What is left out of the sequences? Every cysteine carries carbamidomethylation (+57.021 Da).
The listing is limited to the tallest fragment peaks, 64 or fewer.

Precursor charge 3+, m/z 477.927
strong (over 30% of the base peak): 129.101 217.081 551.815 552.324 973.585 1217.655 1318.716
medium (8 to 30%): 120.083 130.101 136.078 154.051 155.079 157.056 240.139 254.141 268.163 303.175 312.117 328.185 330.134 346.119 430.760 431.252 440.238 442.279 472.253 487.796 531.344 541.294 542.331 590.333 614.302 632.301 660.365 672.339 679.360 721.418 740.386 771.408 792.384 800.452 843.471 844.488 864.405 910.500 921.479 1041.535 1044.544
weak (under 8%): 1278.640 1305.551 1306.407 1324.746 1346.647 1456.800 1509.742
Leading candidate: (+42.01)-ATDELSSKLNRR, probability 0.85
Chemical formula: C58H102N20O22; Calculated mass: 1430.7478 Da; Intensity explained: 35%; Bond coverage: 5 of 11; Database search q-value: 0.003
Ion assignments: 430.760: y7++, 973.585: y8, 551.815: y9++, 1217.655: y10, 1318.716: y11, 440.238: y11+++, 330.134: b3, 843.471: y7-NH3, 312.117: b3-H2O, 472.253: parent-NH3+++

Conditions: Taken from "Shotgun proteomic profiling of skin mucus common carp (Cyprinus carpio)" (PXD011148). organism=Cyprinus carpio. Conditions of this sample: material: skin mucus; treatment: non-exposed control; group: non-exposed control. Cleaved with trypsin. The spectra were recorded on TripleTOF 5600.